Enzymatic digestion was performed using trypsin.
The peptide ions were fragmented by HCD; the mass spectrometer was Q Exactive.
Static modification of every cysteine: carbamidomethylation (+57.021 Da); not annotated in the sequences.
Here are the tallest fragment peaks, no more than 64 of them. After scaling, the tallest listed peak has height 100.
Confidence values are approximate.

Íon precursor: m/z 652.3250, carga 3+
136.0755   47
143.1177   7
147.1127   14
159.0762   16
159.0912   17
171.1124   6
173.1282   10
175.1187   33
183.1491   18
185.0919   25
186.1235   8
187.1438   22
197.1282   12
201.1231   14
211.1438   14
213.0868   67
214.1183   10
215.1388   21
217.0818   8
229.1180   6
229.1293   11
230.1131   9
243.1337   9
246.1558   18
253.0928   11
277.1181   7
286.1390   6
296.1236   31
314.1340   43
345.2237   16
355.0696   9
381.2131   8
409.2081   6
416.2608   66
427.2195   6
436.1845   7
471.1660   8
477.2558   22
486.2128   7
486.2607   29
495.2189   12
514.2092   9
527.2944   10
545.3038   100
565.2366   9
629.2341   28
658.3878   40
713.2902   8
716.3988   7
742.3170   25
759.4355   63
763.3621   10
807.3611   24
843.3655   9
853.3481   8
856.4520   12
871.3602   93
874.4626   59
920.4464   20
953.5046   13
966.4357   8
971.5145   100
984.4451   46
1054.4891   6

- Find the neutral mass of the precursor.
  Take the m/z, subtract 1.00728, multiply what remains by 3, and you get 1953.953 Da.

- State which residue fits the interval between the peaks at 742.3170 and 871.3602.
  Difference 129.0432, in line with glutamate (E) (residue mass 129.0426).

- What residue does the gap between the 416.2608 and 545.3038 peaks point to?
  For a gap of 129.0430, the match is glutamate (E), with residue mass 129.0426.

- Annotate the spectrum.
  int AV-CO = 143.1177, b_2 = 159.0762, int AV = 171.1124, y_1 = 175.1187, int LP-CO = 183.1491, int PD-CO = 185.0919, int TL-CO = 187.1438, int TL-H2O = 197.1282, int DL-CO = 201.1231, int LP = 211.1438, int PD = 213.0868, int TL = 215.1388, int DT = 217.0818, int DL = 229.1180, y_2-NH3 = 229.1293, b_3 = 230.1131, int LE = 243.1337, y_2 = 246.1558, int HD = 253.0928, int PDT-H2O = 296.1236, int PDT = 314.1340, y_3 = 345.2237, y_4 = 416.2608, int LPDT = 427.2195, b_8²⁺ = 436.1845, int AM[+15.9949]HD = 471.1660, y_9-H2O²⁺ = 477.2558, a_5 = 486.2128, y_9²⁺ = 486.2607, int HDLE = 495.2189, b_5 = 514.2092, y_5-H2O = 527.2944, y_5 = 545.3038, b_6-CH4SO = 565.2366, b_6 = 629.2341, y_6 = 658.3878, b_7 = 742.3170, y_7 = 759.4355, b_8-CH4SO = 807.3611, a_8 = 843.3655, b_8-H2O = 853.3481, y_8-H2O = 856.4520, b_8 = 871.3602, y_8 = 874.4626, b_9-CH4SO = 920.4464, y_9-H2O = 953.5046, b_9-H2O = 966.4357, y_9 = 971.5145, b_9 = 984.4451

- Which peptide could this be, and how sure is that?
  SAAM[+15.9949]HDLELPDTLEAVAR, very high, 99%

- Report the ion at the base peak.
  Peak m/z 545.3038 -> y_5: the last 5 residues (EAVAR), charge 1+.

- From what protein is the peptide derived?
  D-3-phosphoglycerate dehydrogenase (pdxB, C7GAG3), residues 38 to 55.

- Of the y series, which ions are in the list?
  y1, y2, y3, y4, y5, y6, y7, y8 and y9.